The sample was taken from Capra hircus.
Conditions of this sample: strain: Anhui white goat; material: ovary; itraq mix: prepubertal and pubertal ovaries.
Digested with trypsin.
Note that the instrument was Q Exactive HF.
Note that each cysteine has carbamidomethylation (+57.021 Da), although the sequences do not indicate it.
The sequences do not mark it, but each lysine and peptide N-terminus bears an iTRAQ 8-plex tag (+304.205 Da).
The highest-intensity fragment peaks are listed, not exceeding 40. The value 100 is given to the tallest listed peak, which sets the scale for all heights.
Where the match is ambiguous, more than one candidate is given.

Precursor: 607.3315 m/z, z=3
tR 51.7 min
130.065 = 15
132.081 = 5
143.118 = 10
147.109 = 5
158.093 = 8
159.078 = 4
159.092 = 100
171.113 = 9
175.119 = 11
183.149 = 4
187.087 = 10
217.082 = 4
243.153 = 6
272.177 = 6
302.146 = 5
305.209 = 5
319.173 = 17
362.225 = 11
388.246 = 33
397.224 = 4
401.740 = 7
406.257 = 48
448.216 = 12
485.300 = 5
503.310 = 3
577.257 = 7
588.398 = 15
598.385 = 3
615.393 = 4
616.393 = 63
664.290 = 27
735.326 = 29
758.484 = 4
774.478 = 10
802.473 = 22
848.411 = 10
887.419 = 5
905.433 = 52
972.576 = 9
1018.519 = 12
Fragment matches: 143.118 is int IG-CO, 158.093 is y1-NH3, 159.078 is int AS, 159.092 is immonium W, 171.113 is int IG, 175.119 is y1, 217.082 is int SE, 302.146 is y3-NH3, 319.173 is y3, 397.224 is int PLW, 406.257 is b1, 448.216 is y4, 485.300 is b2-H2O, 503.310 is b2, 577.257 is y5, 588.398 is a3, 598.385 is b3-H2O, 616.393 is b3, 664.290 is y6, 735.326 is y7, 774.478 is a4, 802.473 is b4, 848.411 is y8, 887.419 is y9-H2O, 905.433 is y9, 972.576 is b6, 1018.519 is y10
Best candidate: TPLWIGLASEEGSR
Confidence in the match: 0.99
Elemental formula: C74[13C]7H130N21[15N]O25 | Precursor error: -3.1 ppm | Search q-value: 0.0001 | Observed mass: 1818.973 Da